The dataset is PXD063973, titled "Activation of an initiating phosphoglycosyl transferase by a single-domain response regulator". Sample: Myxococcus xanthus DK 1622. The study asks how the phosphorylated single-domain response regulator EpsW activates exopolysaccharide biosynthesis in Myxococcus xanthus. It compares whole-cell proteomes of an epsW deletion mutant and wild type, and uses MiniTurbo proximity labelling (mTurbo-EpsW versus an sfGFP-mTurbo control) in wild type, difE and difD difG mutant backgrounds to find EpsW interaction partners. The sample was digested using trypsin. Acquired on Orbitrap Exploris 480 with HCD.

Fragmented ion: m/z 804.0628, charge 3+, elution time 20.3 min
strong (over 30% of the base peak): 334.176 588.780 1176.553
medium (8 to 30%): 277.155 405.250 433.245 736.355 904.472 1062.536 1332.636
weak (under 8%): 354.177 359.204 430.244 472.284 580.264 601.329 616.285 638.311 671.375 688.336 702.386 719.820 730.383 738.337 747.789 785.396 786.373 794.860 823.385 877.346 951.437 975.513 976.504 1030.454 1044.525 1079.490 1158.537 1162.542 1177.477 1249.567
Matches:
- GGAPYDTSKDVASVSATTTEIPSR | 0.90
PTMs: none | Error: +0.3 ppm | Matched intensity: 14% | Backbone bonds with an ion: 9 of 23 | Protein's organism: Myxococcus xanthus
What each peak is:
359.204,y3
472.284,y4
601.329,y5
616.285,b13-H2O^2
702.386,y6
904.472,y8
975.513,y9
1044.525,y10-H2O
1062.536,y10
1162.542,b12
1249.567,b13
Probable co-eluting peptide: YLGVPQQSPEAYEK (2+), giving b2 277.155, b3 334.176, b4 433.245, y6 736.355, y7 823.385, y8 951.437, y10 1176.553, y12 1332.636